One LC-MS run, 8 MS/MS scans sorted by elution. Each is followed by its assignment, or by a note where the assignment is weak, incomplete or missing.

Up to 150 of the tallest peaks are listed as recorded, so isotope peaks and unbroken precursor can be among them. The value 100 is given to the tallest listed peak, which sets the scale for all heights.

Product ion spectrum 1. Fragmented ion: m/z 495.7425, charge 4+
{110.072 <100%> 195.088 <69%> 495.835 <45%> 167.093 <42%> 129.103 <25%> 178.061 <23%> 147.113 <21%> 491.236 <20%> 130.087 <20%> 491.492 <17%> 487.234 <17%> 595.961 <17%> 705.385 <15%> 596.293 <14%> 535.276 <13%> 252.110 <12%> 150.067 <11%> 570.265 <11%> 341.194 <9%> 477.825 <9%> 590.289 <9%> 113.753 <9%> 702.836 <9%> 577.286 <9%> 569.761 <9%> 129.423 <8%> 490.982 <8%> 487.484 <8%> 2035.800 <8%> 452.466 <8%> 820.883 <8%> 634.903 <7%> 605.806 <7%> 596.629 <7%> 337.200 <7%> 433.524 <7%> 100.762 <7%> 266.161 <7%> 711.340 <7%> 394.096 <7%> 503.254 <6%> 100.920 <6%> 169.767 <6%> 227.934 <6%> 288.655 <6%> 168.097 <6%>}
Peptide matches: none found

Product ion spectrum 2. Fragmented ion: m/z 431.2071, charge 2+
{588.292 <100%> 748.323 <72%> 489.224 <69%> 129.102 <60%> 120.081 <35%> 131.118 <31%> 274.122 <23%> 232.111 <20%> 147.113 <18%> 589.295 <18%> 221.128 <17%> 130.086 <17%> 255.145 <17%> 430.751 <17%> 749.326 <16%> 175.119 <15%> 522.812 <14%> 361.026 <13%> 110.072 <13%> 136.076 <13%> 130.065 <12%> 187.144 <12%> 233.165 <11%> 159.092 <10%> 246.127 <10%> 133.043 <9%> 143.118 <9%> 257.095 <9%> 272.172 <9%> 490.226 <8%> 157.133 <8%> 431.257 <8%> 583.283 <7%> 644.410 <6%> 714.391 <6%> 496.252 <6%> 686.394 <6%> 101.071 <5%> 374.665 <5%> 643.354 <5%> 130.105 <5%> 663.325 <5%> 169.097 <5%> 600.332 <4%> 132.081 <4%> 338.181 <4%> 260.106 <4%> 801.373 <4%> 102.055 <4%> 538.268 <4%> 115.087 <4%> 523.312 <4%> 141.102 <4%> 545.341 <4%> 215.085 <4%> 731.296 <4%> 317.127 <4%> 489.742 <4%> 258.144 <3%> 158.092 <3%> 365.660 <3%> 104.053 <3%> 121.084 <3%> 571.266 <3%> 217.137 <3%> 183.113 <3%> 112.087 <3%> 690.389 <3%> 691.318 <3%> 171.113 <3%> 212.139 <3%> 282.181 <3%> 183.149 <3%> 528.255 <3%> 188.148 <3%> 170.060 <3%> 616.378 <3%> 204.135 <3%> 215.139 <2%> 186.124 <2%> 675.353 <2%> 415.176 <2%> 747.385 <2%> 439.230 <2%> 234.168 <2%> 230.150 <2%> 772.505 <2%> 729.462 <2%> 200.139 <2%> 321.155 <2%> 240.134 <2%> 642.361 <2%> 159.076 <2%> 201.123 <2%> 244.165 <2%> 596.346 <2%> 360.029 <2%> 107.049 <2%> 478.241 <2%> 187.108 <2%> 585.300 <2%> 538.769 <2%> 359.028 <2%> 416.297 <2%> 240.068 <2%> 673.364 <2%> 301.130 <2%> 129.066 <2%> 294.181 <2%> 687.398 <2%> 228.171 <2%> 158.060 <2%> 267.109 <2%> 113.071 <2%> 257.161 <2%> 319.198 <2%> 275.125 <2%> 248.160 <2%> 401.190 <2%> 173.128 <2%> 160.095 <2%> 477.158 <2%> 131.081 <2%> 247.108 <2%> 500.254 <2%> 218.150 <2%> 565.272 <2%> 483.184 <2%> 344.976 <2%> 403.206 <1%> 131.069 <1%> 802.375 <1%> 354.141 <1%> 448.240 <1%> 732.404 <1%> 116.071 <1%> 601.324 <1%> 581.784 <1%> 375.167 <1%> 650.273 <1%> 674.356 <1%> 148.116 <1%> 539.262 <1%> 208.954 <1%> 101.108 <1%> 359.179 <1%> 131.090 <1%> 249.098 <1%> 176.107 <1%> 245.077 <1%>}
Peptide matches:
1. IC[Carbamidomethyl]VGC[Carbamidomethyl]PR (prob. 0.80)
Identified fragments: 175.12 [y1] | 272.17 [y2] | 489.22 [y4] | 588.29 [y5] | 748.32 [y6] | 374.67 [y6(2+)] | 274.12 [b2] | 158.09 [y1-17] | 255.15 [y2-17] | 415.18 [y3-17] | 571.27 [y5-17] | 731.30 [y6-17] | 246.13 [a2] | 317.13 [internal C[Carbamidomethyl]VG] | 477.16 [internal C[Carbamidomethyl]VGC[Carbamidomethyl]] | 112.09 [immonium R-17] | 133.04 [immonium C(cam)] | 275.13 [b2+i] | 375.17 [y6(2+)+i] | 490.23 [y4+i] | 589.30 [y5+i] | 749.33 [y6+i]

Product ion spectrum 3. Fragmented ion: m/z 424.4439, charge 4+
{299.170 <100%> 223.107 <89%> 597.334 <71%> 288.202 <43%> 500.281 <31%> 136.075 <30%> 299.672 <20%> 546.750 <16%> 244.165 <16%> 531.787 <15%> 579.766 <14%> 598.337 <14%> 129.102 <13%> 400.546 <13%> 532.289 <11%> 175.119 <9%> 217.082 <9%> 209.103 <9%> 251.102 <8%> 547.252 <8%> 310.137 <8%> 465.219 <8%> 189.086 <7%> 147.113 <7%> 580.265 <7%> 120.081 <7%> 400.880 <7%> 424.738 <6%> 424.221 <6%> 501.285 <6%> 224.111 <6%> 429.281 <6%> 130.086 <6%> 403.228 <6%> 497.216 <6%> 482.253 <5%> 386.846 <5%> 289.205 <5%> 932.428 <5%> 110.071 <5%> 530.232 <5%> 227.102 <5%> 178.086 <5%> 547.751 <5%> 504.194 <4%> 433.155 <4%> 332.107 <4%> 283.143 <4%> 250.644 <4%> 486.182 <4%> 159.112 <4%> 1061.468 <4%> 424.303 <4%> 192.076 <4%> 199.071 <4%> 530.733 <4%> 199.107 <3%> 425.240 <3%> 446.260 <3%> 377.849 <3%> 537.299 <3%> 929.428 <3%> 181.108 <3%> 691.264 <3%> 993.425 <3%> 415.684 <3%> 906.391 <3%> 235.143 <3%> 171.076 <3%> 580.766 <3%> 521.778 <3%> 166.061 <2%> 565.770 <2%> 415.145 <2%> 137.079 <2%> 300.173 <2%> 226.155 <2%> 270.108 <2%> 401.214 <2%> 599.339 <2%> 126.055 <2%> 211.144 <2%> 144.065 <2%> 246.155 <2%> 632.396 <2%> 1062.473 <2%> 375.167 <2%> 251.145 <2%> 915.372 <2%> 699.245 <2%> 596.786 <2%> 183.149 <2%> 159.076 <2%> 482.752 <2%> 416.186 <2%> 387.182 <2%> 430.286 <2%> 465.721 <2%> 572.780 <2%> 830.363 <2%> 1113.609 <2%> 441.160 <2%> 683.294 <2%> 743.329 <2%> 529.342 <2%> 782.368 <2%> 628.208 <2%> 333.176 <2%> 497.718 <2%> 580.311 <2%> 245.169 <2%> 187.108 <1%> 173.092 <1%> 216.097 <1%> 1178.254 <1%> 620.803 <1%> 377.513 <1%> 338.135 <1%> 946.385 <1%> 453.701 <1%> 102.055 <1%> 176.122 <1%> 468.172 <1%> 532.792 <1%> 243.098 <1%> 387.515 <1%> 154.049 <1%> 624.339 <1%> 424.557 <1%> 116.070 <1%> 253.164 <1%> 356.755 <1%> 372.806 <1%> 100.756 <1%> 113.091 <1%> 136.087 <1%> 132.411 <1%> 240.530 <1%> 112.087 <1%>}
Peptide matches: unknown

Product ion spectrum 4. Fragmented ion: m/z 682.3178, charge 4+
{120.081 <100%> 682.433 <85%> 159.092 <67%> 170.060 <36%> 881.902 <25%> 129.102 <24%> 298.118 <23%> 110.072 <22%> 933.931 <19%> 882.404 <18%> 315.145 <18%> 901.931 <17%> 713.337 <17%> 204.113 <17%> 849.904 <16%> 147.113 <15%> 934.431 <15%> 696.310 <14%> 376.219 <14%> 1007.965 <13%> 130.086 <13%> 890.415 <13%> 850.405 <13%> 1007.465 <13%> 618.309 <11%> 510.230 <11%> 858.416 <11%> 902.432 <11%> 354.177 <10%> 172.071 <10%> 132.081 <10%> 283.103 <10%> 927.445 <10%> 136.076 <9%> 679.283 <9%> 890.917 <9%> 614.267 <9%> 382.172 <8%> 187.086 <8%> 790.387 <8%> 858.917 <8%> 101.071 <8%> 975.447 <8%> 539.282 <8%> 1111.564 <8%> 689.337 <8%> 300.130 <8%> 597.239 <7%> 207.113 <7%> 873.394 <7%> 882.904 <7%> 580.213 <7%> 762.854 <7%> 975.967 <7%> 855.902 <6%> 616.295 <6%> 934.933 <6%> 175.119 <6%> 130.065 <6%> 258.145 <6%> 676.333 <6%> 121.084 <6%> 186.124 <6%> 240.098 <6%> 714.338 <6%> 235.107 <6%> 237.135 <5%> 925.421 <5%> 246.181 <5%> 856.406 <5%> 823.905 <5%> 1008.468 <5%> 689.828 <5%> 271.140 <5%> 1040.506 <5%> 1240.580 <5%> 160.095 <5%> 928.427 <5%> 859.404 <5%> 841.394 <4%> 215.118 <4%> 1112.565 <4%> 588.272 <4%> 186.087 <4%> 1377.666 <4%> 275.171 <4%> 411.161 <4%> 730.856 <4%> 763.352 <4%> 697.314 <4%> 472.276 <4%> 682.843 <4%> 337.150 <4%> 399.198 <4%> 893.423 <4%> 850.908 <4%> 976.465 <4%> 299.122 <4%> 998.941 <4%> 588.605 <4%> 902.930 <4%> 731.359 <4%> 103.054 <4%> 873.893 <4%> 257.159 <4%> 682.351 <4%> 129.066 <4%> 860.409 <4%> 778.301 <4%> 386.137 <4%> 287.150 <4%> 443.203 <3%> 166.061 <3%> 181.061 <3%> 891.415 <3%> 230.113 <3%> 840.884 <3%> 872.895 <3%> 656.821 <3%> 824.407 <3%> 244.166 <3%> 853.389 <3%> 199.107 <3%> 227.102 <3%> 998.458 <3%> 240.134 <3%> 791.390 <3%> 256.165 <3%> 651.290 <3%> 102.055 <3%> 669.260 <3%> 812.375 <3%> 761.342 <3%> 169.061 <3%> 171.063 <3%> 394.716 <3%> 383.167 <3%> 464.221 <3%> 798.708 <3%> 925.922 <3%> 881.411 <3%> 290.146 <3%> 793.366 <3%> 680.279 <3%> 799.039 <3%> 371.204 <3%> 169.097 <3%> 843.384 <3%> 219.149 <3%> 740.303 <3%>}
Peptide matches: unidentified

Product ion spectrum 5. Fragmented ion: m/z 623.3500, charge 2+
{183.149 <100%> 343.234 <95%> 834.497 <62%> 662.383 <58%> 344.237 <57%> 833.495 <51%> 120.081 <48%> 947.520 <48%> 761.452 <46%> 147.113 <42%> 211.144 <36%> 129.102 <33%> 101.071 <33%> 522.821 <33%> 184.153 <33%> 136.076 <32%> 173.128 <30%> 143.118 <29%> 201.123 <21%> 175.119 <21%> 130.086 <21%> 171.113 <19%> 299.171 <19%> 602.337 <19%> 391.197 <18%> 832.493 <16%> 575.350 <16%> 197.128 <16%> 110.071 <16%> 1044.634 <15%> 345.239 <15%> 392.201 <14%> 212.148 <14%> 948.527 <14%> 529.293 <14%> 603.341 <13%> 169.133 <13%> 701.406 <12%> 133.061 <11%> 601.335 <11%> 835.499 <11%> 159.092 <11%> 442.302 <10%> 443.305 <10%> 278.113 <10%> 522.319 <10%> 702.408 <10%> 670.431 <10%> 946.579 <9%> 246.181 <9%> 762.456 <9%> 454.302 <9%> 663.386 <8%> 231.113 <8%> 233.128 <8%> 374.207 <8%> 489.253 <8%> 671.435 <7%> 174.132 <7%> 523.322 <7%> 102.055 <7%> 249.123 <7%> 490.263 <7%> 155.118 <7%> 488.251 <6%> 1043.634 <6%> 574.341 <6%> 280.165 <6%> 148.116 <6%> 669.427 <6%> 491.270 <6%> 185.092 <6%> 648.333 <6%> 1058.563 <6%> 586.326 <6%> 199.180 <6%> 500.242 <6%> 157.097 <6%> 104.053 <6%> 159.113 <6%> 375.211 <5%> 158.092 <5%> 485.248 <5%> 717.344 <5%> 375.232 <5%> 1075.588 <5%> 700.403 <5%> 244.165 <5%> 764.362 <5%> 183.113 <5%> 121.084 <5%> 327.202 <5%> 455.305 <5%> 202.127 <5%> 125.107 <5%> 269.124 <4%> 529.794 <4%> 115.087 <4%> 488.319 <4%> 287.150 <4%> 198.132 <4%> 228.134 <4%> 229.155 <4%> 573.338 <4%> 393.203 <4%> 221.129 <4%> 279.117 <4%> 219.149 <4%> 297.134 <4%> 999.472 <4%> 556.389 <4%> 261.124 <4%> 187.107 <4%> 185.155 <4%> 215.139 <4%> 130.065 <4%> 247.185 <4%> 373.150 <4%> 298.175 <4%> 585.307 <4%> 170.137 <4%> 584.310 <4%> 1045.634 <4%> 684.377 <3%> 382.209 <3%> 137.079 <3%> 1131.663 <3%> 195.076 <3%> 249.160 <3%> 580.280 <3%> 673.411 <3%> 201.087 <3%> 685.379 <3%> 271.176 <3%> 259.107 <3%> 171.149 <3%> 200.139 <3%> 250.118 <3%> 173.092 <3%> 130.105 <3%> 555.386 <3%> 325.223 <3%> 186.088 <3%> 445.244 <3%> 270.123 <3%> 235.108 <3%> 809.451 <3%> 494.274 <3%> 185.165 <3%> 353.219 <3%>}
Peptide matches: unassigned
Several fragments fit a peptide of similar m/z: LSPIYNLVPVK (2+, m/z 621.88): 147.11 [y1] | 201.12 [b2] | 246.18 [y2] | 298.18 [b3] | 343.23 [y3] | 442.30 [y4] | 555.39 [y5] | 669.43 [y6] | 832.49 [y7]

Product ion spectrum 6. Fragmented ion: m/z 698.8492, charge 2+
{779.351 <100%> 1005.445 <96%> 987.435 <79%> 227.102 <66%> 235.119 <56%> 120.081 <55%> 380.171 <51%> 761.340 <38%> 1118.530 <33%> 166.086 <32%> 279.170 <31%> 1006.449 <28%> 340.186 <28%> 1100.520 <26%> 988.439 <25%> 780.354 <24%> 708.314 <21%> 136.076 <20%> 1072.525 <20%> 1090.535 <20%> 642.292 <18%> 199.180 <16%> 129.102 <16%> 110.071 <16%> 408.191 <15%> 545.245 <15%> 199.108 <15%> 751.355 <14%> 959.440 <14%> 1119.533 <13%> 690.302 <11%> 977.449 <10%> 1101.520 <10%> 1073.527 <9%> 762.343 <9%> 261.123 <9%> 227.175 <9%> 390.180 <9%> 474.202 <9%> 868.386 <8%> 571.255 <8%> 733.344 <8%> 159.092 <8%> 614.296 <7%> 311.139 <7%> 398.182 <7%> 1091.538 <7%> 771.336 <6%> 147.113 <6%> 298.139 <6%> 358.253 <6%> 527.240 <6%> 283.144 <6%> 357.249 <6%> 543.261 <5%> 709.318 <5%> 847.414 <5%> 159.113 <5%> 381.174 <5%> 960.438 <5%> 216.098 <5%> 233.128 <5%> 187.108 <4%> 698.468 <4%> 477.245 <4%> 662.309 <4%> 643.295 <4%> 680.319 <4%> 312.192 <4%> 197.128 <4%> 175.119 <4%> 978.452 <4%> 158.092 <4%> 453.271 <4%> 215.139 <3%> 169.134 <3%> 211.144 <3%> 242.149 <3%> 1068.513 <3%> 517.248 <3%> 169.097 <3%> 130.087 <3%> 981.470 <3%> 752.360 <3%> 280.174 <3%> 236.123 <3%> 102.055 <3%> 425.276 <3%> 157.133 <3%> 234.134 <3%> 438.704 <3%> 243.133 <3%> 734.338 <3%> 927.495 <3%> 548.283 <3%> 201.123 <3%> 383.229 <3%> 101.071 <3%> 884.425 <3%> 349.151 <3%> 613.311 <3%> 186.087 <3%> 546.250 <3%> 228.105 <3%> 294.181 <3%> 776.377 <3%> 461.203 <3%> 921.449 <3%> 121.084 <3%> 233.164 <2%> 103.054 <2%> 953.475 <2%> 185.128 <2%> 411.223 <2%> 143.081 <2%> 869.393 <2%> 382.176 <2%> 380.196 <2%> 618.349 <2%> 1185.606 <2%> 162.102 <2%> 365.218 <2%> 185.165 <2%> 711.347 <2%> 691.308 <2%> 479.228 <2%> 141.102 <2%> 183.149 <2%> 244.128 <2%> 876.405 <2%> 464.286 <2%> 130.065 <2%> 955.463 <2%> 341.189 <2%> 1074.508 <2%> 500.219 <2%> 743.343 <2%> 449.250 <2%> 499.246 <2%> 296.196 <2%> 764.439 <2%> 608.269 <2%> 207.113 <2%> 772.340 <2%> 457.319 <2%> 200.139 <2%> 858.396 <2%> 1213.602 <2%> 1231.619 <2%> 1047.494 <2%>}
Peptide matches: unidentified

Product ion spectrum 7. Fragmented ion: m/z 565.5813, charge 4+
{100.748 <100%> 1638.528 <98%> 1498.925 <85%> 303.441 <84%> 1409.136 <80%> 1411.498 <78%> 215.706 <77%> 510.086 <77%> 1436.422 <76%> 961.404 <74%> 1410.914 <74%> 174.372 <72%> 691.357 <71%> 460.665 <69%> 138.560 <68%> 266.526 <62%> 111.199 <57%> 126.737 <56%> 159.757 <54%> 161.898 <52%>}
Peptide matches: no peptide assigned

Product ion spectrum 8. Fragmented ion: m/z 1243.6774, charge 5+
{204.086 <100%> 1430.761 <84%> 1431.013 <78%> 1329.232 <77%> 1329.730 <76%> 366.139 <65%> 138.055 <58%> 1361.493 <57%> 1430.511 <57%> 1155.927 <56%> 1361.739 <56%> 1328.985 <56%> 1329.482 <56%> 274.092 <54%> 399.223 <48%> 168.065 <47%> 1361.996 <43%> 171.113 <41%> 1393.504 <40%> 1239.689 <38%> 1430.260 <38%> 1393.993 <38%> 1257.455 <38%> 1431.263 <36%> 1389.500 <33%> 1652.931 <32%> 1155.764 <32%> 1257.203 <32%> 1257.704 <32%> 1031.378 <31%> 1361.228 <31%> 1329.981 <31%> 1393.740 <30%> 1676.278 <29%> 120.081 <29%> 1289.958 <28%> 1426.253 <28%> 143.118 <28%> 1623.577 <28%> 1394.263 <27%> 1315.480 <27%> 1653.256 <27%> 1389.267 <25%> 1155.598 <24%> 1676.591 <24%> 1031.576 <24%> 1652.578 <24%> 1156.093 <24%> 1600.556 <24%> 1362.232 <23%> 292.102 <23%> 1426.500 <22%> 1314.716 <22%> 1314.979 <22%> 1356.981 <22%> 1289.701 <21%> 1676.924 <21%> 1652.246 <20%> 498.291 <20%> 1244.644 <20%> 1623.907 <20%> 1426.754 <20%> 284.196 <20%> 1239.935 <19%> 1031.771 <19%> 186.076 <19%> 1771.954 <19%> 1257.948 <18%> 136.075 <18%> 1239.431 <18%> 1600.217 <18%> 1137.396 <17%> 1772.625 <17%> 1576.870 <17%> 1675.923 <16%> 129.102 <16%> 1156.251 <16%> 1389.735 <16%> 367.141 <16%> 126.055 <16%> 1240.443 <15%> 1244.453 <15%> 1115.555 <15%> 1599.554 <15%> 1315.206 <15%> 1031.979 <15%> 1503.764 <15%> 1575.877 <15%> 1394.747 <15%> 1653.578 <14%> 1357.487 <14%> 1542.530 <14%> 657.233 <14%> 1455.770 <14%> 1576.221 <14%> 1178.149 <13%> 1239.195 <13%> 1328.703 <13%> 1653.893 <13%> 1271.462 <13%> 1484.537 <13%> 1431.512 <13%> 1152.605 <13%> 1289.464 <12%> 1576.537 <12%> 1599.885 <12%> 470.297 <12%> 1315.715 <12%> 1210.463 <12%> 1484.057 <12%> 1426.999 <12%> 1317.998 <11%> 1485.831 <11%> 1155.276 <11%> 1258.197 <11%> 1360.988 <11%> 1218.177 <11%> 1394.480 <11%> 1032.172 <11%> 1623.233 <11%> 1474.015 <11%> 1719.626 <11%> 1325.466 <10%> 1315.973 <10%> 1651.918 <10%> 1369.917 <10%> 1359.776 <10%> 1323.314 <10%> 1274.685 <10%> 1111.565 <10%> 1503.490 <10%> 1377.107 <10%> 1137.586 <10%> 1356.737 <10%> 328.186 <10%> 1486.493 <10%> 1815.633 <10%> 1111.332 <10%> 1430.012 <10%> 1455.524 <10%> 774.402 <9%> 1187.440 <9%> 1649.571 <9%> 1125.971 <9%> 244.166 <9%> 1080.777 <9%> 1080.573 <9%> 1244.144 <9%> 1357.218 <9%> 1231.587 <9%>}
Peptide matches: unknown

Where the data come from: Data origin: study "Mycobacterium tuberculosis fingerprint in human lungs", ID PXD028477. The study's record names Homo sapiens and Mycobacterium tuberculosis H37Rv. The sample: material: exhaled breath condensate; extract: total protein, trypsin digest. The protease here was trypsin. MS used: Q Exactive HF-X.